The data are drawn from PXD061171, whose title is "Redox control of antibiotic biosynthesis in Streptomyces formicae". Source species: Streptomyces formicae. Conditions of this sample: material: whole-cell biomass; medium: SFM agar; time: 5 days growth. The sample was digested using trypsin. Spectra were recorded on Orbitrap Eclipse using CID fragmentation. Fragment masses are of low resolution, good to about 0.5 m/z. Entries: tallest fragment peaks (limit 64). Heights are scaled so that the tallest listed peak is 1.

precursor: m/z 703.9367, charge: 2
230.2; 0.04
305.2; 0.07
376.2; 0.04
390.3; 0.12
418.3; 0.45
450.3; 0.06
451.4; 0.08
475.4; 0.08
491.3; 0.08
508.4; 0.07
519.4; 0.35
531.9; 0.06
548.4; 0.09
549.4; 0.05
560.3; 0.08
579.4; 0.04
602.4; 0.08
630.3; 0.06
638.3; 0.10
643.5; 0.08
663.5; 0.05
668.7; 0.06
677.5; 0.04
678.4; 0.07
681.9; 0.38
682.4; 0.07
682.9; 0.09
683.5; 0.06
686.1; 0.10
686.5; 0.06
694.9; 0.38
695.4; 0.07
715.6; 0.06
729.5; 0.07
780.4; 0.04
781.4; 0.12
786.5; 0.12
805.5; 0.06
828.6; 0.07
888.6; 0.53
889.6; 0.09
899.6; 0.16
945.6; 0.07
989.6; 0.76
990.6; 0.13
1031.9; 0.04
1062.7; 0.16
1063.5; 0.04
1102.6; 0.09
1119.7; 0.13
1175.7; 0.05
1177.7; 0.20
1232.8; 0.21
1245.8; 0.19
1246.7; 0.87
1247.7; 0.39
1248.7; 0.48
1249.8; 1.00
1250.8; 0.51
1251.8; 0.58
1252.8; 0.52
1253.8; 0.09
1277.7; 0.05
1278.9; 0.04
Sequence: (tmtpro)-LTPLGLYGIR - high, 99%
Formula: C60[13C]7H112N14[15N]2O16; Error: -2.1 ppm; Explained intensity: 34%; Cleavages seen: 8 of 9; Measured neutral mass: 1405.859 Da
Interpreted peaks:
y4 508.4
y6 678.4
y8 888.6
y9 989.6
b1 418.3
b2 519.4
b4 729.5
b5 786.5
b6 899.6
b7 1062.7
b8 1119.7
b9 1232.8
b8-NH3 1102.6
a1 390.3
p-H2O²⁺ 694.9
y8 M+1 889.6
y9 M+1 990.6
b7 M+1 1063.5